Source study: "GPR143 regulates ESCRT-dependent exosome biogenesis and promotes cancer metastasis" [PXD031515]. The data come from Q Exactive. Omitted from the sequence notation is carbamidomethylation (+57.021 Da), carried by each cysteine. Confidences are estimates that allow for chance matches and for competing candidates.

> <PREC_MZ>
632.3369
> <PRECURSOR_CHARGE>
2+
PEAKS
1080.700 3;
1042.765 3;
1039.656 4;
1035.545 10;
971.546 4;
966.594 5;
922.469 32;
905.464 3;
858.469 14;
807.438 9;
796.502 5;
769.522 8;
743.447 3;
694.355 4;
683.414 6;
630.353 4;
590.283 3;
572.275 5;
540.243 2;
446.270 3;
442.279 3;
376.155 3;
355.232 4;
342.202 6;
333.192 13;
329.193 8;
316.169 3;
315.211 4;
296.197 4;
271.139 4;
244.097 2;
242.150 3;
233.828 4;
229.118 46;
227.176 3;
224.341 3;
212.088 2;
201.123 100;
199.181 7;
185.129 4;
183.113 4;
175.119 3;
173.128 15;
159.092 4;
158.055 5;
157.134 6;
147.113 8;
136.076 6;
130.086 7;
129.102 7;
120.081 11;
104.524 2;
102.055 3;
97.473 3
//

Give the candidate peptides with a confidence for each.
DLIDLM[Oxidation]TLWK (0.99)

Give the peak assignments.
y_1-H2O 129.10
y_1-NH3 130.09
y_1 147.11
immonium W 159.09
internal LI-CO 199.18
a_2 201.12
internal LI 227.18
b_2 229.12
y_2-NH3 316.17
y_2 333.19
b_3 342.20
internal DLM[Oxidation] 376.16
y_3 446.27
y_5-CH4SO 630.35
y_5 694.36
y_6-CH4SO 743.45
y_6 807.44
y_7-CH4SO 858.47
y_7 922.47
y_8-CH4SO 971.55
y_8 1035.55

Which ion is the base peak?
That peak, m/z 201.123, is a_2: the first 2 residues (DL), charge 1+, minus CO.

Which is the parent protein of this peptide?
F-box only protein 6 (FBXO6, Q9NRD1), residues 46 to 55.

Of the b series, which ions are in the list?
b2 and b3.